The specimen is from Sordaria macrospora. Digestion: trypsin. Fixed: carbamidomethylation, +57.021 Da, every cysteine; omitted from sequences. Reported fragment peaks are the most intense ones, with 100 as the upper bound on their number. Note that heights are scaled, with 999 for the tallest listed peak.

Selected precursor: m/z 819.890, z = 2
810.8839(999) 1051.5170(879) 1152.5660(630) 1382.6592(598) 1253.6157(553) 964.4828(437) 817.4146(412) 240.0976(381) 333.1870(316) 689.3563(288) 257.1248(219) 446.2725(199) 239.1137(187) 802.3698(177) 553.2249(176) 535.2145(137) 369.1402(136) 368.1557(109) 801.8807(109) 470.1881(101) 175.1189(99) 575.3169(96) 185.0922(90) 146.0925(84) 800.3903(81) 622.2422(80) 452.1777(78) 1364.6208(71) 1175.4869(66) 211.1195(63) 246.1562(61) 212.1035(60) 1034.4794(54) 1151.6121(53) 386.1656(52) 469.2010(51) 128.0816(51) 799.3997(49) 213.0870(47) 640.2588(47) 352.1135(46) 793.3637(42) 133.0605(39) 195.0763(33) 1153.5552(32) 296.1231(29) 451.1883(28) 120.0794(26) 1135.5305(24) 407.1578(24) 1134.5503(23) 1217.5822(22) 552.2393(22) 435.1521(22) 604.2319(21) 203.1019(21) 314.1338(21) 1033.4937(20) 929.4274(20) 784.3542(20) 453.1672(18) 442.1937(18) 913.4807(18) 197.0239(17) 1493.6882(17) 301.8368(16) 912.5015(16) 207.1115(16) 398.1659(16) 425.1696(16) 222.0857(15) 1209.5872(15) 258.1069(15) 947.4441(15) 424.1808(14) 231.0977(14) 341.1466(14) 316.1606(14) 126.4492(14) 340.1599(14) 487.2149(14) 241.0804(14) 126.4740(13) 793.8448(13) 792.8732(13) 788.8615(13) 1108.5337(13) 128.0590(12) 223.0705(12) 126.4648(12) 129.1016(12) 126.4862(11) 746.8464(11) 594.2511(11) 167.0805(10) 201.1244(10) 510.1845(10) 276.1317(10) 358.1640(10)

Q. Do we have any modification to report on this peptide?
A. None to report.

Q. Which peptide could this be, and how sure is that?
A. QQETTSFQNEISAR (99%)

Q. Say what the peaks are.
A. 120.08 -> immonium F; 175.12 -> y1+; 185.09 -> internal TT-H2O; 201.12 -> internal IS; 203.10 -> internal TT; 213.09 -> internal ET-H2O; 231.10 -> internal ET; 239.11 -> b2-H2O+; 240.10 -> b2-NH3+; 246.16 -> y2+; 257.12 -> b2+; 258.11 -> internal QE; 316.16 -> y3-NH3+; 333.19 -> y3+; 368.16 -> b3-H2O+; 369.14 -> b3-NH3+; 386.17 -> b3+; 446.27 -> y4+; 469.20 -> b4-H2O+; 470.19 -> b4-NH3+; 487.21 -> b4+; 575.32 -> y5+; 689.36 -> y6+; 746.85 -> y13-H2O++; 799.40 -> y7-H2O+; 800.39 -> y7-NH3+; 810.88 -> prec-H2O++; 817.41 -> y7+; 947.44 -> y8-NH3+; 964.48 -> y8+; 1033.49 -> y9-H2O+; 1034.48 -> y9-NH3+; 1051.52 -> y9+; 1134.55 -> y10-H2O+; 1135.53 -> y10-NH3+; 1152.57 -> y10+; 1175.49 -> b10-H2O+; 1253.62 -> y11+; 1382.66 -> y12+; 1493.69 -> y13-NH3+

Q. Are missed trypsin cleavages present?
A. Missed cleavages: none.

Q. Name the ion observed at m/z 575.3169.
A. That peak, m/z 575.3169, is y5+: the last 5 residues (EISAR), charge 1+.